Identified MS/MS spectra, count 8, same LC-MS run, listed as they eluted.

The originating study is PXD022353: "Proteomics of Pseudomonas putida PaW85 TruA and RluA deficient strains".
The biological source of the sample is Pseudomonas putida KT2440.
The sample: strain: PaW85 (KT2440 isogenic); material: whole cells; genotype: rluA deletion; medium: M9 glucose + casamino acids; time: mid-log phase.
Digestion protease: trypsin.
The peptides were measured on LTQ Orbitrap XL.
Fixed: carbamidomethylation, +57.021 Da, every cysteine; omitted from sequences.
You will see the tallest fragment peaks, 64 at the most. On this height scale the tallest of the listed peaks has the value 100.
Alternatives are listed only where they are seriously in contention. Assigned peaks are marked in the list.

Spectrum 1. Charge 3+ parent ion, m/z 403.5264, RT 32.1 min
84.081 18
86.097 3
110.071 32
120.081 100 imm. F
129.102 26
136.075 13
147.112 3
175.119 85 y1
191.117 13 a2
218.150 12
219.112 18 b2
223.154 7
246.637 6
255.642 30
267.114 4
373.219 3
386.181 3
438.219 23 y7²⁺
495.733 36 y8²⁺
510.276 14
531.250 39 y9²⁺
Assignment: FADASEREQR (0.90)
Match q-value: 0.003
Organism: Pseudomonas putida
Precursor neutral mass: 1207.557 Da
Residues whose order the peaks leave open: A4-Q9

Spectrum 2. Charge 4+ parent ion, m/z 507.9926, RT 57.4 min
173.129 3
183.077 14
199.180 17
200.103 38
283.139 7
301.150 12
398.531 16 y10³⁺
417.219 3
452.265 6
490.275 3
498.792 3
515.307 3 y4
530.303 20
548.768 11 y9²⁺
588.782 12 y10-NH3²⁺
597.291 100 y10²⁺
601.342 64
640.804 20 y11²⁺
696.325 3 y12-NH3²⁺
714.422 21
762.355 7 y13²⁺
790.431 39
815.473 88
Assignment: TGFTVDQSPTNNHDRSPR (0.90)
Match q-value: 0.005
Organism: Pseudomonas putida
Precursor neutral mass: 2027.941 Da
Residues whose order the peaks leave open: T1-V5, D6-Q7, T10-D14, R15-R18

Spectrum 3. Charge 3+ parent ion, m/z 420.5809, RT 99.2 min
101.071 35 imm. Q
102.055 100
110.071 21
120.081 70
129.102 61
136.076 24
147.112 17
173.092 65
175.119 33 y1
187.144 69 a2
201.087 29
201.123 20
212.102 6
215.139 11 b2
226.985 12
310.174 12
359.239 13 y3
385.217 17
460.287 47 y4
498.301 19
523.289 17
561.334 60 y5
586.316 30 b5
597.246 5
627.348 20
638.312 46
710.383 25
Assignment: TLKDQITTIAR (0.99)
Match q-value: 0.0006
Organism: Pseudomonas putida
Precursor neutral mass: 1258.721 Da
Residues whose order the peaks leave open: T1-L2, K3-Q5, I9-A10

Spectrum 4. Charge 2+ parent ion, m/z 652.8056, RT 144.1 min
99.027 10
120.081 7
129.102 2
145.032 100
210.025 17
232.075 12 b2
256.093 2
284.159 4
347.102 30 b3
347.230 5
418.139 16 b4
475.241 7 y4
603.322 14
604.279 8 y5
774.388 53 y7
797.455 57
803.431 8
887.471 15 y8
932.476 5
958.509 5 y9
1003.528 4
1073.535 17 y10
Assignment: ACDAIGIEGWGR (0.99)
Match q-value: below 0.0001
Organism: Pseudomonas putida
Precursor neutral mass: 1303.597 Da
Residues whose order the peaks leave open: A1-C2, G6-I7, G9-R12

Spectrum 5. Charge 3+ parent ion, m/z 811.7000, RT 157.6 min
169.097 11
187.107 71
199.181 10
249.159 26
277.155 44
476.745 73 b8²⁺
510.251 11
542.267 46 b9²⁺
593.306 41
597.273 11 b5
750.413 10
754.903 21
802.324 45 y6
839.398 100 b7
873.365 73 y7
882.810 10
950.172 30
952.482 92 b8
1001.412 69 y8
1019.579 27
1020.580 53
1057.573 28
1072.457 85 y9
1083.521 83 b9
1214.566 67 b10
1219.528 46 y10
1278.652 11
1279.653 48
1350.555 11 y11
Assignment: RNPNDIELMMFAQANSEHCR (0.90)
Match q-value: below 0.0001
Organism: Pseudomonas putida
Precursor neutral mass: 2432.078 Da
Residues whose order the peaks leave open: R1-D5, I6-E7, N15-R20

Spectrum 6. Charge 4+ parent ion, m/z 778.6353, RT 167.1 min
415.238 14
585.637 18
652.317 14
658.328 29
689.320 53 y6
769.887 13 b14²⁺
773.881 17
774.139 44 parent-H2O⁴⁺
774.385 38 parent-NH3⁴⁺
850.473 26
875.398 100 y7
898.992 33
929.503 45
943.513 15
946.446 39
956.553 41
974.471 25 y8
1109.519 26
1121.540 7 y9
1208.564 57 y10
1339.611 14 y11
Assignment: QGVLKDPHSFINTTPHMSFVWGDDNIR (0.85)
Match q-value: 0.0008
Organism: Pseudomonas putida
Precursor neutral mass: 3110.512 Da
Residues whose order the peaks leave open: Q1-T14, P15-H16, G22-R27

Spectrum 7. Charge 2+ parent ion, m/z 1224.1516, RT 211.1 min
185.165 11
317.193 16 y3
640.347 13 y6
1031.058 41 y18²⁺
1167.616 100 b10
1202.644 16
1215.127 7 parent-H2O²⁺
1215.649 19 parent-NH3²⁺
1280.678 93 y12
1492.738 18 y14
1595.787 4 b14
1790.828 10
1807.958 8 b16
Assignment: ATVDRWLLPDGIEEVLPPEAAR (0.90)
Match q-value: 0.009
Organism: Pseudomonas putida
Precursor neutral mass: 2446.289 Da
Residues whose order the peaks leave open: A1-D4, R5-L8, P9-D10, G11-E14, V15-L16, P17-E19, A20-R22

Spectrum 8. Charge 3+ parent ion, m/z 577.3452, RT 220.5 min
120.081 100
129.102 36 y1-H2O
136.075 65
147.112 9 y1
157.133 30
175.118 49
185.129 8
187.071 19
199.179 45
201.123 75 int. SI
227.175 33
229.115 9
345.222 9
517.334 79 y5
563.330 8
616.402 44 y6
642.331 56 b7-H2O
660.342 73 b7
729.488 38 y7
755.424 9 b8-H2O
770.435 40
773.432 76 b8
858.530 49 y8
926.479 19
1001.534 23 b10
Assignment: HPIPAGSIVELVGTVIK (0.90)
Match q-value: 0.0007
Organism: Pseudomonas putida
Precursor neutral mass: 1729.014 Da
Residues whose order the peaks leave open: H1-S7, G13-I16